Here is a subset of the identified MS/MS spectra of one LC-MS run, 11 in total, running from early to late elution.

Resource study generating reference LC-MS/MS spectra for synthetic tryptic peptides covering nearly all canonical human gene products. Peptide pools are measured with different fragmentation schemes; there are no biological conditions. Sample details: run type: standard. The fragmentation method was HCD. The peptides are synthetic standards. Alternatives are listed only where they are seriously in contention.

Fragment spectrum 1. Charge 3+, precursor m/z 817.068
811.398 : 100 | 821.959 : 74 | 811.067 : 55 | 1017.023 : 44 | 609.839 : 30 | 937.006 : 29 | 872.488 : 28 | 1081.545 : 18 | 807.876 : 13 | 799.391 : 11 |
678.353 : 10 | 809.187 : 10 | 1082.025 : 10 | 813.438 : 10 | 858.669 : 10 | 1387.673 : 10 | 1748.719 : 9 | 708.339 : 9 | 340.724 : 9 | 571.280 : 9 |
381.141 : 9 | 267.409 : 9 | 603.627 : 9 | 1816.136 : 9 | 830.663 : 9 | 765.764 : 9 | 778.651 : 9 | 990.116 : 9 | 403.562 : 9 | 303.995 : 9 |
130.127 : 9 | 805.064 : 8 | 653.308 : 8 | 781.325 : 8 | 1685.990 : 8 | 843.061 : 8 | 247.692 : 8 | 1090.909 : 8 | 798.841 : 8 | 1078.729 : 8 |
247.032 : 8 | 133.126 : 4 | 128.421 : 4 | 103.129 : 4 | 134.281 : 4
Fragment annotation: 609.84 [y11^2], 821.96 [y15^2], 872.49 [y16^2], 937.01 [y17^2], 1017.02 [y18^2], 1081.55 [y19^2], 811.07 [p-18^3], 811.40 [p-17^3]
Hits:
  EGTEC(cam)ETPAQKPGRHELGSPLR | very likely, 90%
PTMs: carbamidomethylation on C5; Explained intensity: 55%; Bond coverage: 6 of 21

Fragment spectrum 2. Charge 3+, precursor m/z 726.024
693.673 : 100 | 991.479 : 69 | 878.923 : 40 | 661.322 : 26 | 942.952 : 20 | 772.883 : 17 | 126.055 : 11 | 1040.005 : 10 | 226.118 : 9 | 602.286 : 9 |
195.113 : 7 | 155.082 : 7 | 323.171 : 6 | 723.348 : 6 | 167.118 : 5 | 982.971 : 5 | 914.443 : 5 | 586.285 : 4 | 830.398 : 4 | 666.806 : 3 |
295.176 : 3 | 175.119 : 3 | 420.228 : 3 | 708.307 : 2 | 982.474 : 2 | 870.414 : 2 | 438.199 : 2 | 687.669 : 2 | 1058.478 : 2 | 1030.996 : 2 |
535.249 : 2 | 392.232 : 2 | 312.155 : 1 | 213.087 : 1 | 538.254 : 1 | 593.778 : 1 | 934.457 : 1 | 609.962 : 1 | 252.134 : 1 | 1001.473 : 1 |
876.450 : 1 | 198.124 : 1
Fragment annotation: 175.12 [y1], 708.31 [y7], 538.25 [y11^2], 602.29 [y12^2], 666.81 [y13^2], 723.35 [y14^2], 772.88 [y15^2], 830.40 [y16^2], 878.92 [y17^2], 914.44 [y18^2], 942.95 [y19^2], 991.48 [y20^2], 661.32 [y20^3], 1040.01 [y21^2], 693.67 [y21^3], 195.11 [b2], 420.23 [b5], 1001.47 [b21^2], 1058.48 [y11-17], 593.78 [y12-17^2], 870.41 [y17-17^2], 982.47 [y20-18^2], 982.97 [y20-17^2], 1031.00 [y21-18^2], 167.12 [a2], 392.23 [a5], 155.08 [internal PG], 213.09 [internal PD], 226.12 [internal PGA], 252.13 [internal PPG], 312.16 [internal PDV], 323.17 [internal PPGA], 438.20 [internal PGAPD], 535.25 [internal PPGAPD]
Hits:
  PPPGAPDVLEQGPGRGSC(cam)AASR | near certain, 99%
PTMs: carbamidomethylation on C18; Explained intensity: 94%; Bond coverage: 13 of 21

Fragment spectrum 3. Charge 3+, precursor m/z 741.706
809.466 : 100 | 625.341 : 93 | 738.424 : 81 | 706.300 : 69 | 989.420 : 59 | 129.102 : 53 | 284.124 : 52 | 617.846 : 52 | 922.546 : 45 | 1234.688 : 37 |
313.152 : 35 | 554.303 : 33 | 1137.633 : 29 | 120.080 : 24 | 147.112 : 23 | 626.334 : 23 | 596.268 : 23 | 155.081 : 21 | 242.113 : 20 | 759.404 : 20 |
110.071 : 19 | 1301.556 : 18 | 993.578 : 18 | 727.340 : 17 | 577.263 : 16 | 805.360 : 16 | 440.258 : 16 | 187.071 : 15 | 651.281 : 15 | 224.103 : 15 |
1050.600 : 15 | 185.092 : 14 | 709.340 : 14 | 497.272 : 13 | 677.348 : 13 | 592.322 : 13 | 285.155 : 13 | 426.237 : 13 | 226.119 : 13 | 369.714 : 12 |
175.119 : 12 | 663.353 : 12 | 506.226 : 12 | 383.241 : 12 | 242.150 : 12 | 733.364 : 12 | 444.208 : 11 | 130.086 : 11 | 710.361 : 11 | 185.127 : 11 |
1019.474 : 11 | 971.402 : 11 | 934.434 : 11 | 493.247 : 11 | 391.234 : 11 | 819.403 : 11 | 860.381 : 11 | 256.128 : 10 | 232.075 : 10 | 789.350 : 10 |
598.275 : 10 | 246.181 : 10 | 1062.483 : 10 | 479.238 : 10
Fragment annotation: 147.11 [y1], 246.18 [y2], 383.24 [y3], 440.26 [y4], 554.30 [y5], 625.34 [y6], 738.42 [y7], 369.71 [y7^2], 809.47 [y8], 922.55 [y9], 993.58 [y10], 1050.60 [y11], 1137.63 [y12], 1234.69 [y13], 617.85 [y13^2], 759.40 [y16^2], 506.23 [b4], 577.26 [b5], 706.30 [b6], 860.38 [b8], 989.42 [b9], 1301.56 [b13], 651.28 [b13^2], 129.10 [y1-18], 130.09 [y1-17], 971.40 [b9-18], 155.08 [internal PG], 185.09 [internal PS], 185.13 [internal AL], 187.07 [internal DA], 224.10 [internal PSG-18], 242.11 [internal PSG], 242.15 [internal GAL], 284.12 [internal EPG], 313.15 [internal PSGA], 444.21 [internal KDAE], 497.27 [internal PSGALA], 110.07 [immonium H], 120.08 [immonium F]
Hits:
  FDKDAEPGEPSGALALANGHVK | near certain, 99%
PTMs: none; Explained intensity: 78%; Bond coverage: 17 of 21

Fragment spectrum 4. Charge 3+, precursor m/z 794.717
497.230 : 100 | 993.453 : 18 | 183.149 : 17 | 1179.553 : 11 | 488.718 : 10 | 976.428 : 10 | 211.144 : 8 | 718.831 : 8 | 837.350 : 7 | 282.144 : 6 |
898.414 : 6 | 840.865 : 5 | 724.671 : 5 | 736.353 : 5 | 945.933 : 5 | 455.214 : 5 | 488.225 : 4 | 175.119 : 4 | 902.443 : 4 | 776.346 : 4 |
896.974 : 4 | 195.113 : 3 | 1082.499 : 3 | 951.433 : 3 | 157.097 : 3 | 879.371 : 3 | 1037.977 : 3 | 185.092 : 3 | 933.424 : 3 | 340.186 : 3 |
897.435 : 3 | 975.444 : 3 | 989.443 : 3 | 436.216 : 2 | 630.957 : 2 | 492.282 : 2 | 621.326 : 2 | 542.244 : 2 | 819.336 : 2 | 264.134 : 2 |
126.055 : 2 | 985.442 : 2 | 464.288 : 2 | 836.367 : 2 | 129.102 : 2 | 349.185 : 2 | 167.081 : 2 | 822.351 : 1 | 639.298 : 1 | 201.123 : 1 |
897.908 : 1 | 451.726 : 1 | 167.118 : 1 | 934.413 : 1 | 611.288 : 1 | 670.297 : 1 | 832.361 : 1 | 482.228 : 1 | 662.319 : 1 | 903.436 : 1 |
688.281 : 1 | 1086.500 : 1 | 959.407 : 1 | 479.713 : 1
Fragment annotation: 175.12 [y1], 349.19 [y3], 436.22 [y4], 993.45 [y9], 497.23 [y9^2], 611.29 [y11^2], 718.83 [y13^2], 776.35 [y14^2], 840.87 [y15^2], 945.93 [y17^2], 989.44 [y18^2], 1037.98 [y19^2], 1086.50 [y20^2], 724.67 [y20^3], 211.14 [b2], 492.28 [b5], 662.32 [y6-17], 822.35 [y7-17], 879.37 [y8-17], 975.44 [y9-18], 976.43 [y9-17], 488.23 [y9-18^2], 488.72 [y9-17^2], 183.15 [a2], 464.29 [a5], 157.10 [internal PS-28], 167.08 [internal PS-18], 167.12 [internal PP-28], 185.09 [internal PS], 195.11 [internal PP], 264.13 [internal PPS-18], 282.14 [internal PPS], 340.19 [internal PIE], 455.21 [internal PIED], 542.24 [internal PIEDS], 621.33 [internal PPSPIE], 639.30 [internal PSPIED]
Hits:
  PLPPSPIEDSQLDPGC(cam)SRSSSR | near certain, 99%
PTMs: carbamidomethylation on C16; Explained intensity: 78%; Bond coverage: 12 of 21

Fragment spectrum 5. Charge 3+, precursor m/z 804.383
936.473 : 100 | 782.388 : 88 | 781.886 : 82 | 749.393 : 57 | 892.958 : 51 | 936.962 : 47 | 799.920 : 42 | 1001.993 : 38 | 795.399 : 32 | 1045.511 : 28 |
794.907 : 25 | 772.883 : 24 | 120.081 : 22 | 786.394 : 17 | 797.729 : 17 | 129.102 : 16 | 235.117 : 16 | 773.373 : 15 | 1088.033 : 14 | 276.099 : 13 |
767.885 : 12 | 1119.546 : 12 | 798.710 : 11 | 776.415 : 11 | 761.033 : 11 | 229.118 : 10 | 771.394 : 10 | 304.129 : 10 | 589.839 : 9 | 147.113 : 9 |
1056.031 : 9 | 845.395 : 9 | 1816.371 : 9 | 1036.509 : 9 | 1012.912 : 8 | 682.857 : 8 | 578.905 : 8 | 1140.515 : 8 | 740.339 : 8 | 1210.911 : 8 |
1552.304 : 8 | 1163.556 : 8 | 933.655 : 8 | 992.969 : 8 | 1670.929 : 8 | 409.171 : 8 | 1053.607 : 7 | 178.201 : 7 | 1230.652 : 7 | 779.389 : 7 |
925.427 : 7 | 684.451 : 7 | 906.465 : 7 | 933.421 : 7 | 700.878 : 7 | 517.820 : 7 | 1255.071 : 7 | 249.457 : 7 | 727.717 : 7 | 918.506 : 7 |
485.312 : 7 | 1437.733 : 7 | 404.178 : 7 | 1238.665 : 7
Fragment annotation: 749.39 [y14^2], 799.92 [y15^2], 892.96 [y16^2], 936.47 [y17^2], 1001.99 [y18^2], 1045.51 [y19^2], 409.17 [b4], 1036.51 [y19-18^2], 304.13 [b3-18], 798.71 [p-17^3], 120.08 [immonium F]
Hits:
  SSFSMSWTPSVEHSSGTARTLR | very likely, 90%
PTMs: none; Explained intensity: 34%; Bond coverage: 6 of 21

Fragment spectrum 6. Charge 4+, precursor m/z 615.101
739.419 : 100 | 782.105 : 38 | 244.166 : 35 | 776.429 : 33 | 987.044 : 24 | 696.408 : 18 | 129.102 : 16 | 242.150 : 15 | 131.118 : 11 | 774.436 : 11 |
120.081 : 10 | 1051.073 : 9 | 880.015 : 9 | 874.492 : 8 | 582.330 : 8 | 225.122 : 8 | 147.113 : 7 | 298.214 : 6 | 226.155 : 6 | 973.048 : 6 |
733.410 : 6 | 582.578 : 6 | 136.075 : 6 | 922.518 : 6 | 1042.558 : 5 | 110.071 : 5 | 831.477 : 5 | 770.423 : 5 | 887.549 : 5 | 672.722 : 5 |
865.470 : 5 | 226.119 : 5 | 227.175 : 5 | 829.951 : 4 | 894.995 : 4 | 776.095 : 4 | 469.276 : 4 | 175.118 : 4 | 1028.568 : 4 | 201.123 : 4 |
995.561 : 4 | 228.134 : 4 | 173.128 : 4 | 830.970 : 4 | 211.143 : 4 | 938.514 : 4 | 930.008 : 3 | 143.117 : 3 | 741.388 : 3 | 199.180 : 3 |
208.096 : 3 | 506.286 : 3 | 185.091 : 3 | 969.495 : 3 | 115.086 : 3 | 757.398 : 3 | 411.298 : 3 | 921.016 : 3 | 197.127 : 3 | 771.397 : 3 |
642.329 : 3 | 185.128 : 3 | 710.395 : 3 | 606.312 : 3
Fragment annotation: 147.11 [y1], 244.17 [y2], 469.28 [y4], 831.48 [y15^2], 880.02 [y16^2], 672.72 [y18^3], 696.41 [y19^3], 739.42 [y20^3], 782.11 [y21^3], 242.15 [b2], 895.00 [b16^2], 129.10 [y1-18], 226.16 [y2-18], 774.44 [y14-17^2], 225.12 [b2-17], 173.13 [internal TV-28], 185.09 [internal SP], 199.18 [internal IL-28], 201.12 [internal TV], 226.12 [internal PQ], 227.18 [internal IL]
Hits:
  LQEATRPPPTVRSILELSPQPK | very likely, 90%
PTMs: none; Explained intensity: 55%; Bond coverage: 10 of 21

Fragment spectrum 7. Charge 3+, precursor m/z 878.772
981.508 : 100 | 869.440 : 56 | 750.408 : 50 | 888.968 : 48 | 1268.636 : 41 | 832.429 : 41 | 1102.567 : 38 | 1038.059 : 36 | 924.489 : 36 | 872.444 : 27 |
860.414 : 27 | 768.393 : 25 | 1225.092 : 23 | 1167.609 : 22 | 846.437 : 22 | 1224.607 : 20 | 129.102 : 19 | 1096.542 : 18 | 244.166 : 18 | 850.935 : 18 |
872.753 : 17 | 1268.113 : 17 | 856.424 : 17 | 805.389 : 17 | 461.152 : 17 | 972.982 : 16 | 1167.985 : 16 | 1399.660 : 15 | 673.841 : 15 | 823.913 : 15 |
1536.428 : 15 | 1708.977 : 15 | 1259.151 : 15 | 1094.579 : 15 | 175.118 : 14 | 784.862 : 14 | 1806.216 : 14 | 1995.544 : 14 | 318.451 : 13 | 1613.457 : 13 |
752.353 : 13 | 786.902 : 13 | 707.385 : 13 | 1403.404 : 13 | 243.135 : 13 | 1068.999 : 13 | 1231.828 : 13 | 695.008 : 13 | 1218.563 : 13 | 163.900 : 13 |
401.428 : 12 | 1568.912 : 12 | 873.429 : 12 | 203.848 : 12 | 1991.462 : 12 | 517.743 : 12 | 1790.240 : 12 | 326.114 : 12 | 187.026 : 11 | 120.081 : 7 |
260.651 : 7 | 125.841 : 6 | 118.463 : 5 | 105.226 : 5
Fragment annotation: 175.12 [y1], 768.39 [y12^2], 832.43 [y13^2], 888.97 [y14^2], 924.49 [y15^2], 981.51 [y16^2], 1038.06 [y17^2], 1102.57 [y18^2], 1224.61 [y20^2], 1268.11 [y21^2], 1268.64 [y10-17], 823.91 [y13-17^2], 972.98 [y16-17^2], 1096.54 [b19-18^2], 872.75 [p-18^3], 461.15 [internal SDEE]
Hits:
  VSDEELNALQSYC(cam)TMKINLIHR | very likely, 90%
PTMs: carbamidomethylation on C13; Explained intensity: 40%; Bond coverage: 10 of 21

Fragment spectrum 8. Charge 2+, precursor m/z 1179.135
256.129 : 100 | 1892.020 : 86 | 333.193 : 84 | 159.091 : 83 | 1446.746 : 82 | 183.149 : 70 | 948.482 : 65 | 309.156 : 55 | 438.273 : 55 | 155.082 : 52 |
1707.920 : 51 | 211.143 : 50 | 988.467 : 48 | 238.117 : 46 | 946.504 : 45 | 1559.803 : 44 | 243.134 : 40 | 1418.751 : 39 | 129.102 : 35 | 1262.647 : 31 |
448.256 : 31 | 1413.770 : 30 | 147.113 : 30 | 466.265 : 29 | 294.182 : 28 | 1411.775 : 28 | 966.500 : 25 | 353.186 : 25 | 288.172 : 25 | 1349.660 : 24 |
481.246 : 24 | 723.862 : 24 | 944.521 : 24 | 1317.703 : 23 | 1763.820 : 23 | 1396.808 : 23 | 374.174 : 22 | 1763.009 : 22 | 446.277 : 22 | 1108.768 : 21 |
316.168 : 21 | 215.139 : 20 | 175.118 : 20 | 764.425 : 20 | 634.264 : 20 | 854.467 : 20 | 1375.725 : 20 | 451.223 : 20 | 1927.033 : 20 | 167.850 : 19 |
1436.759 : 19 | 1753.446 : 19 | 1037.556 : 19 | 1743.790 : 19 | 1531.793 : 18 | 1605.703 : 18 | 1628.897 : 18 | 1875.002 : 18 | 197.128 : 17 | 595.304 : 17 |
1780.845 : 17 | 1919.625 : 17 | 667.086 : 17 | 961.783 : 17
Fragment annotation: 147.11 [y1], 333.19 [y2], 446.28 [y3], 944.52 [y8], 1411.78 [y12], 1707.92 [y15], 854.47 [y15^2], 1892.02 [y17], 155.08 [b2], 256.13 [b3], 353.19 [b4], 466.27 [b5], 946.50 [b10], 1413.77 [b14], 129.10 [y1-18], 316.17 [y2-17], 1875.00 [y17-17], 238.12 [b3-18], 448.26 [b5-18], 438.27 [a5], 159.09 [immonium W]
Hits:
  PGTPLPSPQAPRVDLQGAELWK | very likely, 90%
PTMs: none; Explained intensity: 43%; Bond coverage: 10 of 21

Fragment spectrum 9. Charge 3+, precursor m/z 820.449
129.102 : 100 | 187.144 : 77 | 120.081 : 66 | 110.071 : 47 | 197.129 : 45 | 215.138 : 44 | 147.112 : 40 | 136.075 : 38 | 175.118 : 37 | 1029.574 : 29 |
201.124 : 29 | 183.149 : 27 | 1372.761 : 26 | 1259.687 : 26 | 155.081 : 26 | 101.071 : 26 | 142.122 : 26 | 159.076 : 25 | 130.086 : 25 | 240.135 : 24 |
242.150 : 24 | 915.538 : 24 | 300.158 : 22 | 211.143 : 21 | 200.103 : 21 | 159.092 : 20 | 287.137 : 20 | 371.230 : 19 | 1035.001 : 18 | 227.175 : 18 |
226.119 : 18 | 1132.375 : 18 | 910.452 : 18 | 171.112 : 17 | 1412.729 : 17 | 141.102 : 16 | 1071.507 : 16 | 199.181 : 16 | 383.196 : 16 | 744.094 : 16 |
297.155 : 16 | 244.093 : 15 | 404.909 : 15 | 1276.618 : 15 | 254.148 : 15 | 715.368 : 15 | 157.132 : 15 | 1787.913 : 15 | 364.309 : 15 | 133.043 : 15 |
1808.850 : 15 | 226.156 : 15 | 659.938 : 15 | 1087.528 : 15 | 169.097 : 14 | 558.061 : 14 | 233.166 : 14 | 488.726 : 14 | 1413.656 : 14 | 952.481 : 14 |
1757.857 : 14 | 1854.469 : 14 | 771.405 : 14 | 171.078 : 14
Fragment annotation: 147.11 [y1], 915.54 [y7], 1029.57 [y8], 1259.69 [y10], 1372.76 [y11], 215.14 [b2], 129.10 [y1-18], 130.09 [y1-17], 371.23 [y3-17], 771.41 [y13-17^2], 197.13 [b2-18], 1412.73 [b14-18], 187.14 [a2], 101.07 [immonium Q], 110.07 [immonium H], 136.08 [immonium Y]
Hits:
  LTLSSSAQLDALMVNHYKVQLK | very likely, 90%
PTMs: none; Explained intensity: 40%; Bond coverage: 6 of 21

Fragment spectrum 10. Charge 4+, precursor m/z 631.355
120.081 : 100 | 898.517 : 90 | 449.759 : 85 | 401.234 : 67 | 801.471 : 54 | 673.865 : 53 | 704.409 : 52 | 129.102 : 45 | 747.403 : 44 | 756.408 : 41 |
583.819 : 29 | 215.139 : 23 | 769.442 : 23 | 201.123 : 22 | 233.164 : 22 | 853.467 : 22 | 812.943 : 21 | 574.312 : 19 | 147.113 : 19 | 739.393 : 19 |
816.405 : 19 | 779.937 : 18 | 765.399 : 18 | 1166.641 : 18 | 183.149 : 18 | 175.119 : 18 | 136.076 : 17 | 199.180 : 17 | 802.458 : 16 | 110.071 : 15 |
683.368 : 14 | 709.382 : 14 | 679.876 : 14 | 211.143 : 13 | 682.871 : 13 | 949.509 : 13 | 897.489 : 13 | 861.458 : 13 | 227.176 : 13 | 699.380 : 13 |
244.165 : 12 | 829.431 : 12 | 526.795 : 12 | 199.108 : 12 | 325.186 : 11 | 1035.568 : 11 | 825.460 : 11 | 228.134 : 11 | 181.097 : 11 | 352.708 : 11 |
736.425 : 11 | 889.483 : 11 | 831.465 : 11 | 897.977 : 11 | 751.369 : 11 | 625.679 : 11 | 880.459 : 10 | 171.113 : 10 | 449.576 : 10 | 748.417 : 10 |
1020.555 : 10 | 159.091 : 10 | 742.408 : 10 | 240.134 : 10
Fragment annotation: 175.12 [y1], 704.41 [y6], 352.71 [y6^2], 801.47 [y7], 401.23 [y7^2], 898.52 [y8], 449.76 [y8^2], 526.80 [b9^2], 1166.64 [b10], 583.82 [b10^2], 682.87 [b12^2], 756.41 [b13^2], 812.94 [b14^2], 861.46 [b15^2], 240.13 [b2-18], 1035.57 [b9-17], 673.87 [b12-18^2], 747.40 [b13-18^2], 949.51 [b17-18^2], 171.11 [internal PT-28], 181.10 [internal PT-18], 183.15 [internal PL-28], 199.11 [internal PT], 211.14 [internal PL], 228.13 [internal LN], 325.19 [internal PLN], 120.08 [immonium F], 136.08 [immonium Y], 683.37 [b12^2+i]
Hits:
  EKMSRPLPLNPTFIPPPYGVLR | very likely, 90%
PTMs: none; Explained intensity: 62%; Bond coverage: 8 of 21

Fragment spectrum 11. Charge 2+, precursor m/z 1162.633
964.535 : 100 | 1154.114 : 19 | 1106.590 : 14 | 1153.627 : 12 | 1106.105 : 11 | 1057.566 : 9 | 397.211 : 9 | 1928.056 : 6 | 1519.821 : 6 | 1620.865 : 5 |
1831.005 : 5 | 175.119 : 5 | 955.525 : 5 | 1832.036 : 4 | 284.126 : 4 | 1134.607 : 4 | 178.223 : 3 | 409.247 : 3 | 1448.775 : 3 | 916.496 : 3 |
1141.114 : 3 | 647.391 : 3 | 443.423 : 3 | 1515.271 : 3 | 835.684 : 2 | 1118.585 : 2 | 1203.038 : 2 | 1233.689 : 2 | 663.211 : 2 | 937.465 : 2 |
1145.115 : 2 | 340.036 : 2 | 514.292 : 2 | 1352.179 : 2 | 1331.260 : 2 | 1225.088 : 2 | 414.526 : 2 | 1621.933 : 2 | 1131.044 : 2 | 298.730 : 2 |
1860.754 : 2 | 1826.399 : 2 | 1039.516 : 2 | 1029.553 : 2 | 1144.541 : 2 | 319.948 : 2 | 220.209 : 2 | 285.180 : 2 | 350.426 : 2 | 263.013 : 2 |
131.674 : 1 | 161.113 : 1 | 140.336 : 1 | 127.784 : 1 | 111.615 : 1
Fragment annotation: 175.12 [y1], 647.39 [y6], 1134.61 [y10], 1233.69 [y11], 1448.78 [y13], 1519.82 [y14], 1620.87 [y15], 1831.01 [y17], 1928.06 [y18], 964.54 [y18^2], 1057.57 [y20^2], 1106.11 [y21^2], 397.21 [b4], 955.53 [y18-18^2], 1153.63 [p-18^2], 1154.11 [p-17^2]
Hits:
  LPGEPPLTANTVC(cam)LTLSGLSKR | near certain, 99%
PTMs: carbamidomethylation on C13; Explained intensity: 67%; Bond coverage: 11 of 21